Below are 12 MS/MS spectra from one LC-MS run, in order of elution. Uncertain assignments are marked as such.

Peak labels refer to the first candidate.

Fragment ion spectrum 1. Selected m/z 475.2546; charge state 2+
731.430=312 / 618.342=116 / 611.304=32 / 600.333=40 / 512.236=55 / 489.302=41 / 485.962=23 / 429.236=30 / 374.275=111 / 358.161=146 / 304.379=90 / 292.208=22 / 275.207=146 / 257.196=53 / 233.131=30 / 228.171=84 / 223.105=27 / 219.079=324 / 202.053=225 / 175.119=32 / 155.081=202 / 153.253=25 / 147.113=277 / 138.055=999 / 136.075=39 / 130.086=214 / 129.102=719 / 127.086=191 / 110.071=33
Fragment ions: 147.11: y(1) +K | 275.21: y(2) +K | 374.28: y(3) +V | 489.30: y(4) +D | 618.34: y(5) +E | 731.43: y(6) +L | 219.08: b(2) +AM(ox) | 129.10: y(1)-H2O | 130.09: y(1)-NH3 | 257.20: y(2)-H2O | 600.33: y(5)-H2O | 155.08: b(2)-CH4SO | 512.24: b(5)-CH4SO | 611.30: b(6)-CH4SO | 358.16: internal LED
Top candidate: AM(ox)LEDVKK - 0.99

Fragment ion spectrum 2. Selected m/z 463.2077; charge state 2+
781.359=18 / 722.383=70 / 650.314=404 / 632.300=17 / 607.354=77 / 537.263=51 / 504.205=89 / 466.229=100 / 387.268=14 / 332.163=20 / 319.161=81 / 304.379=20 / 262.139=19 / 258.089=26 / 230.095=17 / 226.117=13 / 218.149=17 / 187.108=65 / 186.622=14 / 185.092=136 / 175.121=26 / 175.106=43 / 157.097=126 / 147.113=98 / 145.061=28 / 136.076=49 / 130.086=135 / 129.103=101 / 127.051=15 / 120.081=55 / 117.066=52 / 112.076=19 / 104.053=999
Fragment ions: 147.11: y(1) +K | 262.14: y(2) +D | 319.16: y(3) +G | 466.23: y(4) +F | 537.26: y(5) +A | 650.31: y(6) +P(ox) | 781.36: y(7) +M | 145.06: b(2) +GS | 129.10: y(1)-H2O | 130.09: y(1)-NH3 | 632.30: y(6)-H2O | 127.05: b(2)-H2O | 258.09: b(3)-H2O | 117.07: a(2) | 157.10: internal P(ox)A-CO | 185.09: internal P(ox)A | 332.16: internal P(ox)AF | 504.21: internal P(ox)AFGD | 104.05: immonium M | 120.08: immonium F
Top candidate: GSMP(ox)AFGDK - 0.90

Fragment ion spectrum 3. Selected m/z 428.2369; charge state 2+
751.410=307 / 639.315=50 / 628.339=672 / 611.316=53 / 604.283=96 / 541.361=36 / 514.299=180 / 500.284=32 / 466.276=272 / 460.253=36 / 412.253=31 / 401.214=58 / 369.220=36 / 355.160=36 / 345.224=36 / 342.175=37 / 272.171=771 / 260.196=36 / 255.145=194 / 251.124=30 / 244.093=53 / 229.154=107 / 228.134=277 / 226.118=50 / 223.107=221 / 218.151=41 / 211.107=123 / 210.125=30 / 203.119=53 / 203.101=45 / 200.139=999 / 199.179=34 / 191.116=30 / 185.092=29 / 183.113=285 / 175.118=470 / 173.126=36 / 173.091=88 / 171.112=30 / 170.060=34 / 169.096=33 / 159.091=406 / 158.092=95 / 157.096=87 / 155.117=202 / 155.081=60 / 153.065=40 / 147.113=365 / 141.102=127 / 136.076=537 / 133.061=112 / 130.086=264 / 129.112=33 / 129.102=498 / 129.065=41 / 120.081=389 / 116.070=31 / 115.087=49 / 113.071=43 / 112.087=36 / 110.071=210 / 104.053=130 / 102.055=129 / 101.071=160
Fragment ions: 175.12: y(1) +R | 272.17: y(2) +P | 401.21: y(3) +E | 514.30: y(4) +I | 628.34: y(5) +N | 228.13: b(2) +NL | 342.18: b(3) +N | 158.09: y(1)-NH3 | 255.15: y(2)-NH3 | 611.32: y(5)-NH3 | 210.13: b(2)-H2O | 211.11: b(2)-NH3 | 200.14: a(2) | 102.06: immonium E | 112.09: immonium R-NH3 | 129.11: immonium R
Top candidate: NLNIEPR - 0.85

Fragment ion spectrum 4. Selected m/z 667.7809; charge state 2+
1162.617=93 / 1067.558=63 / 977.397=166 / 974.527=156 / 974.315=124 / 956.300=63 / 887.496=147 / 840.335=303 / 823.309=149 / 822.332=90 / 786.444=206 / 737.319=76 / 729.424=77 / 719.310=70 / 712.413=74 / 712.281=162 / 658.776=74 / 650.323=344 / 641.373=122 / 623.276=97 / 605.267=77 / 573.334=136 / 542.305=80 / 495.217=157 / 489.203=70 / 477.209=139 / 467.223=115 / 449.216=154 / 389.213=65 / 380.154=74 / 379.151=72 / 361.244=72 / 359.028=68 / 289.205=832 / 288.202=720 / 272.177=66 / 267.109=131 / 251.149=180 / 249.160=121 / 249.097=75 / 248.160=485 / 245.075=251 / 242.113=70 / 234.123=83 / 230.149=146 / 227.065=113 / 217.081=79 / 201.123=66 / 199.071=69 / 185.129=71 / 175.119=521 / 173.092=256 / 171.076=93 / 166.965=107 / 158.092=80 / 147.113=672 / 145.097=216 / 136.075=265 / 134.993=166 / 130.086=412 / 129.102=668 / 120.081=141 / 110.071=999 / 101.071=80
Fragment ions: none
Top candidate: none found

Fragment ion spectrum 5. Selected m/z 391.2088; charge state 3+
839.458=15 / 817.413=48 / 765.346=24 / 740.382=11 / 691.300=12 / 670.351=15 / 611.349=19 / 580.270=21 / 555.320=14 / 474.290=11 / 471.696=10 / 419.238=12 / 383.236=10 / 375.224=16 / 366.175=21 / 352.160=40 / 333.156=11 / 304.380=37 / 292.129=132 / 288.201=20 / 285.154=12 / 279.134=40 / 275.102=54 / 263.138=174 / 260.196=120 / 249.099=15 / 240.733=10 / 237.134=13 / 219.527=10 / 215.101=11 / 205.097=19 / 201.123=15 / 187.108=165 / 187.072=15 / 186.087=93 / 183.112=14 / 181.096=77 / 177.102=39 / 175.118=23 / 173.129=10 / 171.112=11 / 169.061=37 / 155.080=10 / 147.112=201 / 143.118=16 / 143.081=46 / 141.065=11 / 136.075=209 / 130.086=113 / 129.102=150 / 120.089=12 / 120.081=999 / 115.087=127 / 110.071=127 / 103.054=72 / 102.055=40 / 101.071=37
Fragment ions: 147.11: y(1) +K | 260.20: y(2) +I | 375.22: y(3) +D | 474.29: y(4) +V | 611.35: y(5) +H | 740.38: y(6) +E | 839.46: y(7) +V | 205.10: b(2) +FG | 333.16: b(3) +Q | 129.10: y(1)-H2O | 130.09: y(1)-NH3 | 177.10: a(2) | 186.09: internal GQ | 187.11: internal VD-CO | 215.10: internal VD | 237.13: internal HV | 285.15: internal GQV | 352.16: internal HVD | 366.18: internal VEH | 101.07: immonium Q | 102.06: immonium E | 110.07: immonium H | 120.08: immonium F
Top candidate: FGQVEHVDIK - 0.99

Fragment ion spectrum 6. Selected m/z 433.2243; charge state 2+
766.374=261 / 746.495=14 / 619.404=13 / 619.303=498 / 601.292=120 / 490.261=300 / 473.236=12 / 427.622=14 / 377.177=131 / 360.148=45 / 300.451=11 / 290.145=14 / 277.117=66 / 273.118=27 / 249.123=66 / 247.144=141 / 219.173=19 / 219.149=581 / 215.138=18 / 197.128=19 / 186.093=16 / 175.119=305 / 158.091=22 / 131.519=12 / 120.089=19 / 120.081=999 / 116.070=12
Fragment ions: 175.12: y(1) +R | 290.15: y(2) +D | 377.18: y(3) +S | 490.26: y(4) +L | 619.30: y(5) +E | 766.37: y(6) +F | 247.14: b(2) +VF | 158.09: y(1)-NH3 | 273.12: y(2)-NH3 | 360.15: y(3)-NH3 | 473.24: y(4)-NH3 | 601.29: y(5)-H2O | 219.15: a(2) | 249.12: internal FE-CO | 277.12: internal FE | 120.08: immonium F
Top candidate: VFELSDR - 0.98

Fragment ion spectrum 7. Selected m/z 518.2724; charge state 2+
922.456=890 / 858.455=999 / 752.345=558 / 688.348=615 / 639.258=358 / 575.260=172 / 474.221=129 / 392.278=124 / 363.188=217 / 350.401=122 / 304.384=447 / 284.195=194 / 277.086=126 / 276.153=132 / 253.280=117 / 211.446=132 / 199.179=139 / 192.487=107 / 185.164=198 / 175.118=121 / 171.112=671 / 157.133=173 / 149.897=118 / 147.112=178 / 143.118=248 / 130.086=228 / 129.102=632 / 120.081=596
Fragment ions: 147.11: y(1) +K | 276.15: y(2) +E | 363.19: y(3) +S | 639.26: y(5) +M(ox)E | 752.35: y(6) +L | 922.46: y(8) +GL | 171.11: b(2) +IG | 284.20: b(3) +L | 129.10: y(1)-H2O | 130.09: y(1)-NH3 | 474.22: y(4)-H2O | 575.26: y(5)-CH4SO | 688.35: y(6)-CH4SO | 858.46: y(8)-CH4SO | 143.12: a(2)
Top candidate: IGLLM(ox)ESEK - 0.98

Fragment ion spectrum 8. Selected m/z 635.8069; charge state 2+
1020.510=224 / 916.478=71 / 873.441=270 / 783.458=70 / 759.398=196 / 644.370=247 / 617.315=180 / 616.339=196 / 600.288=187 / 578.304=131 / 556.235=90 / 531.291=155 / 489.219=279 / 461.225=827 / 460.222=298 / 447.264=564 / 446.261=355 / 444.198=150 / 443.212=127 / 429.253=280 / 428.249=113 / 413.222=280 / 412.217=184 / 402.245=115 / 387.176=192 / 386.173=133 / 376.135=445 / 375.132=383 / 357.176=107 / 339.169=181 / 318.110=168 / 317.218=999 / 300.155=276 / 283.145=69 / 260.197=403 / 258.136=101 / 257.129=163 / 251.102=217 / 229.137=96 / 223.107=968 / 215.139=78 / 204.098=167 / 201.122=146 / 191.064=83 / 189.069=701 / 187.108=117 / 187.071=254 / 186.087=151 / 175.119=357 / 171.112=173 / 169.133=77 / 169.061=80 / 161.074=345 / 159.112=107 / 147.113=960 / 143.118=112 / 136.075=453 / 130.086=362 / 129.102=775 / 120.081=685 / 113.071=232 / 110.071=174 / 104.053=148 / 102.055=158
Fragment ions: 175.12: y(1) +R | 402.25: y(3) +VQ | 531.29: y(4) +E | 644.37: y(5) +L | 759.40: y(6) +D | 873.44: y(7) +N | 1020.51: y(8) +F | 251.10: b(2) +SY | 223.11: a(2) | 339.17: internal EVQ-H2O | 357.18: internal EVQ | 102.06: immonium E | 120.08: immonium F | 136.08: immonium Y
Top candidate: SYFNDLEVQR - 0.98

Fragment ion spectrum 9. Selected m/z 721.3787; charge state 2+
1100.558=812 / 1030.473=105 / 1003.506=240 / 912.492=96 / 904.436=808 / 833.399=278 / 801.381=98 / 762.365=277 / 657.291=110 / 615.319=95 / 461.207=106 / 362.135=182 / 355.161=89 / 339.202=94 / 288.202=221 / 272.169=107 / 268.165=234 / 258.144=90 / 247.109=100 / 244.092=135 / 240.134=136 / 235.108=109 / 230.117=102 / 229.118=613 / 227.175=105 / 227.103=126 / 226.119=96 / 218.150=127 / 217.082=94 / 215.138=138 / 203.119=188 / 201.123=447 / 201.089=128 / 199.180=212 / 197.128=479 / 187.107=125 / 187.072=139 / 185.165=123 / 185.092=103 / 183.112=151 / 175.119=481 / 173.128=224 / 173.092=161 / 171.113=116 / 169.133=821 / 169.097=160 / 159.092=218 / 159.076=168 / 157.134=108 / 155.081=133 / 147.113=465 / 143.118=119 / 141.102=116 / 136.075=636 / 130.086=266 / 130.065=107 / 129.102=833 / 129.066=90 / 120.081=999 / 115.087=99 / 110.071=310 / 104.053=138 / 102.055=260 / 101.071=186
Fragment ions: 175.12: y(1) +R | 288.20: y(2) +L | 762.37: y(6) | 833.40: y(7) +A | 904.44: y(8) +A | 1003.51: y(9) +V | 1100.56: y(10) +P | 229.12: b(2) +ID | 201.12: a(2) | 268.17: internal PVA | 339.20: internal PVAA | 102.06: immonium E
Top candidate: IDIPVAASEEELR - 0.98

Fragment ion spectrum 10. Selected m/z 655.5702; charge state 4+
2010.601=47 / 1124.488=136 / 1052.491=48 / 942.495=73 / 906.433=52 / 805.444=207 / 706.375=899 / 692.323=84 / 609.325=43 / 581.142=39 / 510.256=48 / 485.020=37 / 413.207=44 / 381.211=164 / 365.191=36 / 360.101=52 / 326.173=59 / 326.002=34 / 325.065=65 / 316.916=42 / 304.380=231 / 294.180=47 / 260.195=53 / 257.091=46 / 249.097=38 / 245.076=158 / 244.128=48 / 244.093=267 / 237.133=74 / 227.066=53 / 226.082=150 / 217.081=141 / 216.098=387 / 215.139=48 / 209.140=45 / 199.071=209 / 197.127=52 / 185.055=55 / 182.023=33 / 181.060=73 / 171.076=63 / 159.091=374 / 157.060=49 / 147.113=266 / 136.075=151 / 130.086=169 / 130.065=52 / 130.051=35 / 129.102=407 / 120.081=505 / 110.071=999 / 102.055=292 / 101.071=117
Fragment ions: 147.11: y(1) +K | 294.18: y(2) +F | 381.21: y(3) +S | 510.26: y(4) +E | 609.33: y(5) +V | 706.38: y(6) +P | 805.44: y(7) +V | 942.50: y(8) +H | 244.09: b(2) +NE | 129.10: y(1)-H2O | 130.09: y(1)-NH3 | 226.08: b(2)-H2O | 227.07: b(2)-NH3 | 216.10: a(2) | 197.13: internal VP | 199.07: internal ES-H2O | 209.14: internal HV-CO | 215.14: internal TL | 217.08: internal ES | 237.13: internal HV | 244.13: internal DK | 245.08: internal ED | 326.17: internal PVE | 360.10: internal DED | 365.19: internal VQH | 101.07: immonium Q | 102.06: immonium E | 110.07: immonium H | 120.08: immonium F
Top candidate: NEDEDAADKTFTLVQHVPVESFK - 0.90

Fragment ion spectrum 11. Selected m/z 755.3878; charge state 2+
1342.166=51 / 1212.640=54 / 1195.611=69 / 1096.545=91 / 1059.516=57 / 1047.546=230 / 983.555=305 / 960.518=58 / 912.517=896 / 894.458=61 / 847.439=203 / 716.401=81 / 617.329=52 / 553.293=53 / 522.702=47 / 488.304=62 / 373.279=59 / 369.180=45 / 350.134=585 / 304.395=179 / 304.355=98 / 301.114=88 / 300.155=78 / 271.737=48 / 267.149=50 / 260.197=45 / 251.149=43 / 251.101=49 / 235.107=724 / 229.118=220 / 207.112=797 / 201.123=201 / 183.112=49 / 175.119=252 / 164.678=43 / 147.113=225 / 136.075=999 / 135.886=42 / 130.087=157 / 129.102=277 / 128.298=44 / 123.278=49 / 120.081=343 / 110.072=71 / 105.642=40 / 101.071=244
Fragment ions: 147.11: y(1) +K | 260.20: y(2) +I | 373.28: y(3) +L | 488.30: y(4) +D | 847.44: y(7) +TEE | 960.52: y(8) +L | 1047.55: y(9) +S | 235.11: b(2) +YA | 350.13: b(3) +D | 129.10: y(1)-H2O | 130.09: y(1)-NH3 | 207.11: a(2) | 183.11: internal LS-H2O | 201.12: internal LS | 229.12: internal DL | 300.16: internal ADL | 136.08: immonium Y
Top candidate: YADLSLTEEDLIK - 0.99

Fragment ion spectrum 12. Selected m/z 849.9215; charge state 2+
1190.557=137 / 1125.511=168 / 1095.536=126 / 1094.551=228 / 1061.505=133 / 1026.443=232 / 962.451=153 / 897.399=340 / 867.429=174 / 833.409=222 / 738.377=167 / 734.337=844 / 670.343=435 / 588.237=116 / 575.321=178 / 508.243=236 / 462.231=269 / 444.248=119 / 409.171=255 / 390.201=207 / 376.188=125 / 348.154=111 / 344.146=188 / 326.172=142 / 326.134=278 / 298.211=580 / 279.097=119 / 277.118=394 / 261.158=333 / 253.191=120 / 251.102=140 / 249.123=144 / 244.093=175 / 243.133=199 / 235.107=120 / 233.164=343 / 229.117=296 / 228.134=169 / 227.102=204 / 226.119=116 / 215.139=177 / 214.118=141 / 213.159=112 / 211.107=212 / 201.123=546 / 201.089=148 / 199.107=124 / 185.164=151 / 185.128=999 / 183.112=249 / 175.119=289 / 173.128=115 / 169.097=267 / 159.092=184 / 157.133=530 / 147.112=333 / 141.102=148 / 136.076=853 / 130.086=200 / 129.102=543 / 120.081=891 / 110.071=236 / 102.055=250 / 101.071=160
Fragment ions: 147.11: y(1) +K | 409.17: y(3) +M(ox)D | 508.24: y(4) +V | 734.34: y(6) +PE | 897.40: y(7) +Y | 1026.44: y(8) +E | 1125.51: y(9) +V | 185.13: b(2) +AL | 298.21: b(3) +L | 129.10: y(1)-H2O | 130.09: y(1)-NH3 | 670.34: y(6)-CH4SO | 962.45: y(8)-CH4SO | 1190.56: y(10)-CH4SO | 157.13: a(2) | 326.17: internal PEV | 376.19: internal FEV | 390.20: internal LFE | 102.06: immonium E | 120.08: immonium F | 136.08: immonium Y
Top candidate: ALLFEVEYPEVM(ox)DK - 0.98

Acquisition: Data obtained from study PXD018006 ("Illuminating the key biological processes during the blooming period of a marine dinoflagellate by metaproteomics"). Organism of origin: Prorocentrum donghaiense. Metaproteomic comparison of field-collected cells of the bloom-forming marine dinoflagellate Prorocentrum donghaiense at non-bloom, mid-bloom and late-bloom stages, asking how high biomass growth is sustained under low CO2 and inorganic nutrients. The deposited runs appear to be high-pH fractions of peptide samples. Trypsin digestion, Strata-X C18 desalting, high-pH reversed-phase fractionation into 10 fractions, each analysed twice by nano-LC-MS/MS on a Q Exactive HF, data-dependent top-30 acquisition, label-free. Recorded for this sample: material: cells (field phytoplankton); setting: coastal sea, dinoflagellate bloom area; extract: tryptic peptides, high-pH reversed-phase fraction. The protease here was trypsin. Recorded with HCD fragmentation (instrument: Q Exactive HF).